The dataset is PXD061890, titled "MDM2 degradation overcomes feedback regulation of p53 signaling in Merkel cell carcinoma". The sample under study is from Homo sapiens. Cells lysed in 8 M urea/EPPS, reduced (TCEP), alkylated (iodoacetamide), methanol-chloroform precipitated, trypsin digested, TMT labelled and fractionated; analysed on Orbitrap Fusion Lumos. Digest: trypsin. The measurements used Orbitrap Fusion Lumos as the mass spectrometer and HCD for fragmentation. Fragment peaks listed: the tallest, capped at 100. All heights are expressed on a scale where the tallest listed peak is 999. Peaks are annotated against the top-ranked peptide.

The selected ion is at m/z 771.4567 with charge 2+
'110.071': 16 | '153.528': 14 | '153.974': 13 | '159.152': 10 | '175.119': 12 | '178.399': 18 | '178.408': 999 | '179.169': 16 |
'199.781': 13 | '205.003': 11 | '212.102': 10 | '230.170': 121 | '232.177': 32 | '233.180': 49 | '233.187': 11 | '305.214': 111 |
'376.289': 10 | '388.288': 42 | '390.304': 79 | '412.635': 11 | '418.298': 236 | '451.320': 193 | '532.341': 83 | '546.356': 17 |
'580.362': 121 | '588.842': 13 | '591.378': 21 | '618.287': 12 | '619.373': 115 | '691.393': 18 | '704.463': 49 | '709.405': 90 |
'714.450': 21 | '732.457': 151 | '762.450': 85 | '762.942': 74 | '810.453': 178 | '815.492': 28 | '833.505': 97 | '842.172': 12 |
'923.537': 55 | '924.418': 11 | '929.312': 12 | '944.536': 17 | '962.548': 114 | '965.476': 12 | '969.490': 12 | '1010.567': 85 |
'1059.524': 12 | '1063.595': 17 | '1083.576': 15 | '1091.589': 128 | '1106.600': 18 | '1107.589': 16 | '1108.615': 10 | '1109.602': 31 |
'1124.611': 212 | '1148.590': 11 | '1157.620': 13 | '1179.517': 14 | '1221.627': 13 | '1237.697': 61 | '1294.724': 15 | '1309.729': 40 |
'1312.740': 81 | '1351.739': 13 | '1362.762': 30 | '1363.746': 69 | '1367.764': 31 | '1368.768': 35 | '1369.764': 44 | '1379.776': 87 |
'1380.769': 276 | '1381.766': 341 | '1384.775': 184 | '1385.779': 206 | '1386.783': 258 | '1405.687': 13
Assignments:
mz,ion
451.320,y_1
580.362,y_2
709.405,y_3
810.453,y_4
923.537,y_5
1010.567,y_6
1124.611,y_7
418.298,b_1
532.341,b_2
619.373,b_3
732.457,b_4
833.505,b_5
962.548,b_6
1091.589,b_7
691.393,y_3-H2O
1106.600,y_7-H2O
1107.589,y_7-NH3
714.450,b_4-H2O
815.492,b_5-H2O
944.536,b_6-H2O
390.304,a_1
591.378,a_3
704.463,a_4
1063.595,a_7
762.450,prec-H2O 2+
762.942,prec-NH3 2+
305.214,intact tag
Call: [TMTpro]-INSLTEEK[TMTpro] - high
Modifications: a TMTpro tag on the N-terminus and a TMTpro tag on K8 | Elemental formula: C55[13C]14H118N12[15N]4O22 | Calculated mass: 1540.8958 Da | Explained intensity: 41% | Bonds covered: 7 of 7 | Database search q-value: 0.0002 | Order taken from the database: none